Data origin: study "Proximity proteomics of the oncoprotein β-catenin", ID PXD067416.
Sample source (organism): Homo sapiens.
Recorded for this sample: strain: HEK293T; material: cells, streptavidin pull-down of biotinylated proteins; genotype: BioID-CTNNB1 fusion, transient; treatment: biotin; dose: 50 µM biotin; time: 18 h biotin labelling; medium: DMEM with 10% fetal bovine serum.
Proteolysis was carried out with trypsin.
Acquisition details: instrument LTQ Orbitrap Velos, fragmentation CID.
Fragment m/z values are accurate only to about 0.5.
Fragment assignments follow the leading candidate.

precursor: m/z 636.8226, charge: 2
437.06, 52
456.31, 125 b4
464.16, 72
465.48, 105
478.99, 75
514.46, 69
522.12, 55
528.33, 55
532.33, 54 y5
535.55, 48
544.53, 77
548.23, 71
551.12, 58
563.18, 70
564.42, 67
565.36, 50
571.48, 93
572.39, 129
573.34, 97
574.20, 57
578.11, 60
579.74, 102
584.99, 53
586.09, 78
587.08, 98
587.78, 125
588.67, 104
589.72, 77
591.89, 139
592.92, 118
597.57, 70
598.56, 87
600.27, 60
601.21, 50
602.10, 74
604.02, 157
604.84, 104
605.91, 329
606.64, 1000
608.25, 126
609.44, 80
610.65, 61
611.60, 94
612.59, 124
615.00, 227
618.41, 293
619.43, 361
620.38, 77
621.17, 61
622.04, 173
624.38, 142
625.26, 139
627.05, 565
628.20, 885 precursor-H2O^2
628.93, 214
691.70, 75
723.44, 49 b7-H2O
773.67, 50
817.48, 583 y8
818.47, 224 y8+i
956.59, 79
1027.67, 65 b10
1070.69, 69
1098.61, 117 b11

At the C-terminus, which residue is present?
R = arginine.

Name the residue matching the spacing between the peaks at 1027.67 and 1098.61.
The match is alanine (A): gap 70.94, residue mass 71.04.

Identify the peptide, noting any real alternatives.
NANRPSTSQAAR
Posterior probability: 98%
Runners-up: n/a

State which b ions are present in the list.
b4, b10 and b11.

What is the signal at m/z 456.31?
m/z 456.31: b4, the first 4 residues (NANR), charge 1+.